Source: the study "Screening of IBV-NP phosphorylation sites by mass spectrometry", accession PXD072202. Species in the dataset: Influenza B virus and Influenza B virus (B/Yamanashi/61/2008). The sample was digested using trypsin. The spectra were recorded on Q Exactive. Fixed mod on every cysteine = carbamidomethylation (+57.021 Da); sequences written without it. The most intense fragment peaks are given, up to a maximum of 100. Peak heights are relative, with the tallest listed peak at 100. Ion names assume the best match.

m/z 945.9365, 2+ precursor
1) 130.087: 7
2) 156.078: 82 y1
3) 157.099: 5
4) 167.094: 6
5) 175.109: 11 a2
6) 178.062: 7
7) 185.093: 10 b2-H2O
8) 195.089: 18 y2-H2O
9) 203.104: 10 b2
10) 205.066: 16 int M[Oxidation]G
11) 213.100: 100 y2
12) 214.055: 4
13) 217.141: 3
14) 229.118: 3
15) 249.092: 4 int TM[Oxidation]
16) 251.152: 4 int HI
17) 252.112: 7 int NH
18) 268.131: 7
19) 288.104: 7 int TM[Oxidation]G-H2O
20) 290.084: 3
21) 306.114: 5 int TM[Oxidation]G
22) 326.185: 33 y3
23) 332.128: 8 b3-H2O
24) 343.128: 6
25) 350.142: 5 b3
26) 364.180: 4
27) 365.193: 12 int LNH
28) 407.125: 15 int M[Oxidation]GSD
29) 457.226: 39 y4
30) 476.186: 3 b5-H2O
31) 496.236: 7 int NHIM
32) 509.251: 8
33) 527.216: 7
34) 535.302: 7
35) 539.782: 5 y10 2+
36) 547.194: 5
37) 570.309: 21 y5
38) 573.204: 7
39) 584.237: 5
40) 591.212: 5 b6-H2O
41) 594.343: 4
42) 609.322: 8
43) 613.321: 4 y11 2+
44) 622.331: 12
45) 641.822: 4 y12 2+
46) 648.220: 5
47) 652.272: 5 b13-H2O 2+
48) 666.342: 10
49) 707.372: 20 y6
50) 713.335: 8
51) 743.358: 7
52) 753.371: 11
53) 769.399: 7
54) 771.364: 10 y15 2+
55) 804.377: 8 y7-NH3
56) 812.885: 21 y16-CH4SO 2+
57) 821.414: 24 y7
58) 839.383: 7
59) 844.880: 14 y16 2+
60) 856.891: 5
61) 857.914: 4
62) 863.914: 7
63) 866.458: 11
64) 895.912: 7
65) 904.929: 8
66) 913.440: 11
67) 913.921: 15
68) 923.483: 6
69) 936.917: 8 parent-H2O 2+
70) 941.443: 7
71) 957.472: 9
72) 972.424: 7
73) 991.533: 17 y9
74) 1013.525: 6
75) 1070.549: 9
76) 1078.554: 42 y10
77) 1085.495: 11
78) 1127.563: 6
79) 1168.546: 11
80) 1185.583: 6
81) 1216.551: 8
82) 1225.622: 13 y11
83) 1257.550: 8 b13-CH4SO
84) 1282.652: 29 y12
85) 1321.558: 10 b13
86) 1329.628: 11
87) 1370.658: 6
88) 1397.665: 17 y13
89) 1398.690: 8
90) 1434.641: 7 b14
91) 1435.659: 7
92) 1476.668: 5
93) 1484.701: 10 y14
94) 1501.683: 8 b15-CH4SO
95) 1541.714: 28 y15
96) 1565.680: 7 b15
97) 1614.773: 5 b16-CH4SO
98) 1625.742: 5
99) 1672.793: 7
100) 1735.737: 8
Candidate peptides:
1. TTM[Oxidation]GSDGFSGLNHIMIGH (firm)
PTMs: oxidation on M3 | Formula: C79H123N23O27S2 | Calculated monoisotopic mass: 1889.8400 Da | Precursor mass error: +9.7 ppm | Matched intensity: 66% | Cleavages seen: 15 of 17 | From protein: Nucleoprotein (NP, A0A6G9JWQ2) | Protein positions: 184-201 | Taxon: Influenza B | Neutral mass: 1889.858 Da